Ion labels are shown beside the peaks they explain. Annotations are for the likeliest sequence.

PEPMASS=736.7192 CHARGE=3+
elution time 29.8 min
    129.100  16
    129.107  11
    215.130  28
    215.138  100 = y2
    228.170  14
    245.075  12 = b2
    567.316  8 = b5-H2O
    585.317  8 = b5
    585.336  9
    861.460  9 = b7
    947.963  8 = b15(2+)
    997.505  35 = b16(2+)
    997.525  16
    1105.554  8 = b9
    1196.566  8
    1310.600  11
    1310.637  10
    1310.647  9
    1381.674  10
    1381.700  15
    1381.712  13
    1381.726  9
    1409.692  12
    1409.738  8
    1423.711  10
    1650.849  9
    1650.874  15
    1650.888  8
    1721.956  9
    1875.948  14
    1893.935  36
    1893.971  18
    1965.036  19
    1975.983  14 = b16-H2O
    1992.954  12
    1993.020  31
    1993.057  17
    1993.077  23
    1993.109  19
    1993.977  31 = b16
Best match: EDVKIYLDENYERINVPV, probable
Modified residues: none | Chemical formula: C99H154N24O33 | Theoretical neutral mass: 2207.1110 Da | Bonds covered: 6 of 17 | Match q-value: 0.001 | Species: Homo sapiens | Order not fixed by the main ion series: E1-D2, V3-I5, Y6-L7, D8-E9, N10-N15, P17-V18

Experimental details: The sample was taken from Homo sapiens. Sample details: run type: fraction series; strain: IHW09023; material: HLA-homozygous B lymphoblastoid cells; medium: RPMI with 15% fetal bovine serum and sodium pyruvate; extract: HLA-DQ-bound peptides (SPVL3 antibody affinity eluate); fraction: RP-HPLC fraction 23. Take into account that no protease digestion was applied to these peptides. The data come from TripleTOF 5600.